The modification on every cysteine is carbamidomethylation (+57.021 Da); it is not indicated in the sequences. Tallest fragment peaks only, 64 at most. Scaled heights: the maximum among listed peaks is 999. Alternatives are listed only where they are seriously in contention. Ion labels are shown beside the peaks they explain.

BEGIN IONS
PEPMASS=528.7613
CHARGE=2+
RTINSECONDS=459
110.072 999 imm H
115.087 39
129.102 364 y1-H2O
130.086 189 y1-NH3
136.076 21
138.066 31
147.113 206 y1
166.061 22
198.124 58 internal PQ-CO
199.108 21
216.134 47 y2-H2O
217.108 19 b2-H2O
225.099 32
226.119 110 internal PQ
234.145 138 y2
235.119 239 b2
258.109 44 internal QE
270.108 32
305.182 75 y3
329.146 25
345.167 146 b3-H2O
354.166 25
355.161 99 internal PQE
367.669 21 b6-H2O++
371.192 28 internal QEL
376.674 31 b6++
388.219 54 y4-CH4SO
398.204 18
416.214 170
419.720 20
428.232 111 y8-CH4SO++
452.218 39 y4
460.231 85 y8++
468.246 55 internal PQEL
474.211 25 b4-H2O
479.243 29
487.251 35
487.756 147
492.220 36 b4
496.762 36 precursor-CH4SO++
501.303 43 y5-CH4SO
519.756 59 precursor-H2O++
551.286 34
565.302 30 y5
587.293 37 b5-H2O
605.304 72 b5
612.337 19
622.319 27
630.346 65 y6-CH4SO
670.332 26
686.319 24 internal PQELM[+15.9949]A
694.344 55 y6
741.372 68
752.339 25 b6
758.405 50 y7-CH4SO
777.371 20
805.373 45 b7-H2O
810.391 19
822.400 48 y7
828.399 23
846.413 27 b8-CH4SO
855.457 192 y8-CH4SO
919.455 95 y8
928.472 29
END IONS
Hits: {"HPQELM[+15.9949]ASK": "99%"}
Molecular formula: C44H73N13O15S
Precursor mass error: +1.0 ppm
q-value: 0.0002
From protein: Pyrethroid hydrolase Ces2e (Ces2e, Q8BK48)
Taxon: Mus musculus
Precursor neutral mass: 1055.508 Da
Order not fixed by the main ion series: none

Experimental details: Biological source: Mus musculus. Sample conditions: fraction: SAX fraction pH 11. Protease: trypsin. Frag. method: HCD.